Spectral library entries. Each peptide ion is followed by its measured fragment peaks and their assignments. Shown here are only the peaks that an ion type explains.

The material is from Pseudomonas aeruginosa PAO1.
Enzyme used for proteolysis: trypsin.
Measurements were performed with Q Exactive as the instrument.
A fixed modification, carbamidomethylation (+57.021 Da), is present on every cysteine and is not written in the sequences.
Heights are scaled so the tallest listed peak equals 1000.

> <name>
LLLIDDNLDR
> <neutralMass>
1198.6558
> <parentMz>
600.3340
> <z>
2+
MZ,RA,annotation
158.092,58,y1-NH3
175.119,408,y1
199.180,1000,a2
201.123,42,internal ID-CO
227.175,746,b2
229.118,45,internal ID
340.260,114,b3
342.203,43,internal LID
345.104,22,internal DDN
386.204,22,y3-NH3
457.230,49,internal LIDD
500.247,20,y4-NH3
517.273,296,y4
632.301,266,y5
747.326,616,y6
843.388,49,y7-NH3
860.411,563,y7
973.495,594,y8
1086.589,72,y9
Probability correct: 99%